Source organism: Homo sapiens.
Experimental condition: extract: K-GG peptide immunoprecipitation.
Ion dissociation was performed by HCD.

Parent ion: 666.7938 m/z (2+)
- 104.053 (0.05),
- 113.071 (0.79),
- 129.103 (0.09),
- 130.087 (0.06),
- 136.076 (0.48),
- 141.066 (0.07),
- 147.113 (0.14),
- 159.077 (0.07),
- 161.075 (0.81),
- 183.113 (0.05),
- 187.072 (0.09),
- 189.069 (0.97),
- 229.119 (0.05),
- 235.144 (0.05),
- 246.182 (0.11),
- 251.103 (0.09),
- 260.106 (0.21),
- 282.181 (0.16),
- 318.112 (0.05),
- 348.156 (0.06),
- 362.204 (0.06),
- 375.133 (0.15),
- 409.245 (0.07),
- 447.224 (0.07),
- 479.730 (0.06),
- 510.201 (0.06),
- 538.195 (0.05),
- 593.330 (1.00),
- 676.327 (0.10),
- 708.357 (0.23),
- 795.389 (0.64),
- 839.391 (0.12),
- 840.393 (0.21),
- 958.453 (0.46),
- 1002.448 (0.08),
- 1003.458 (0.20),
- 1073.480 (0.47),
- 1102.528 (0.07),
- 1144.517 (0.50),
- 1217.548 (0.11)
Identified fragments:
104.053: immonium M
129.103: y1-H2O
130.087: y1-NH3
136.076: immonium Y
147.113: y1
159.077: int AD-CO
161.075: a2
187.072: int AD
189.069: b2
246.182: y2
251.103: int YS
260.106: b3
318.112: int MAD
348.156: int PSY
375.133: b4
409.245: y3
447.224: int PSYV
479.730: y8++
510.201: a5
538.195: b5
593.330: y5
708.357: y6
795.389: y7
958.453: y8
1073.480: y9
1144.517: y10
Leading candidate: GMADYSDPSYVK
Est. probability: 0.99
Modified residues: none
Chemical formula: C58H85N13O21S
From protein: Cell division cycle 5-like protein (CDC5L, Q99459)
Protein positions: 455-466
Neutral mass: 1331.573 Da
Residues the ladder does not order: G1-M2, P8-S9